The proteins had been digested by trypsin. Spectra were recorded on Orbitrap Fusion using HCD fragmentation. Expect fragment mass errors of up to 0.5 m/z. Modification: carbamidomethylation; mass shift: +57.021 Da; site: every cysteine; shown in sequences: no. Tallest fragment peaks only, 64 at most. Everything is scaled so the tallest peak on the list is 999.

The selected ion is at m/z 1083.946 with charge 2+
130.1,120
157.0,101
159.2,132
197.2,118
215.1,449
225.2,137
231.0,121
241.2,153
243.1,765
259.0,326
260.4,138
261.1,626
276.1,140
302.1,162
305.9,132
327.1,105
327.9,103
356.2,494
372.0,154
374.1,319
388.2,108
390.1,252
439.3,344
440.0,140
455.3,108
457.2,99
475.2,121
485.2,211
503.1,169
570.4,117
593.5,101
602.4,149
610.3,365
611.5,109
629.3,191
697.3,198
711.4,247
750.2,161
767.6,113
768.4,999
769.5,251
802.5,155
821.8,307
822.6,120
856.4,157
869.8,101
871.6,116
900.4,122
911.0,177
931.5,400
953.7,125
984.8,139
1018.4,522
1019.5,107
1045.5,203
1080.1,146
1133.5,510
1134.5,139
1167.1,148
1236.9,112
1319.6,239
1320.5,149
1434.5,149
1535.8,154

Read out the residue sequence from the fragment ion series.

From precursor m/z 1083.946 and charge 2+, the neutral mass comes to 2165.877 Da.

The y ions, taken from the C-terminus, build up from water plus a proton (19.018):
y2 276.1: +257.1 = a mass that would fit A + W, or C(+57.02) + P, or E + K/Q, or R + T
y3 439.3: +163.2 = Y
y5 610.3: +171.0 = a mass that would fit G + N
y6 711.4: +101.1 = T
y7 768.4: +57.0 = G
y8 931.5: +163.1 = Y
y9 1018.4: +86.9 = S
y10 1133.5: +115.1 = D
y11 1319.6: +186.1 = W
y12 1434.5: +114.9 = D
y13 1535.8: +101.3 = T
Last y ion to whole peptide (MH+): 631.1 = a stretch of undetermined residues

The b series goes from the N-terminus, and its starting value is a proton (1.007):
b2 243.1: +242.1 = a mass that would fit E + L/I, or K/Q + N
b3 374.1: +131.0 = M
b4 503.1: +129.0 = E

Given the precursor mass, the b ion at 503.1 and the y ion at 1535.8 break bonds that are 129.0 apart: E

That gives <gap 242.1>MEETDWDSYGT<gap 171.0>Y<gap 257.1>; these steps do not settle the rest.

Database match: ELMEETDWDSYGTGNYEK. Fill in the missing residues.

242.1 = EL (calculated 242.127)
171.0 = GN (calculated 171.064)
257.1 = EK (calculated 257.138)
Its calculated mass is 2165.874 Da, and the precursor gives 2165.877.

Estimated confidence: confident, 99%
Marked peaks: 130.1 (y1-NH3), 159.2 (imm W), 215.1 (a2), 225.2 (b2-H2O), 243.1 (b2), 276.1 (y2), 356.2 (b3-H2O), 374.1 (b3), 439.3 (y3), 475.2 (a4), 485.2 (b4-H2O), 503.1 (b4), 610.3 (y5), 711.4 (y6), 768.4 (y7), 769.5 (y7 iso1), 931.5 (y8), 1018.4 (y9), 1019.5 (y9 iso1), 1133.5 (y10), 1134.5 (y10 iso1), 1319.6 (y11), 1320.5 (y11 iso1), 1434.5 (y12), 1535.8 (y13)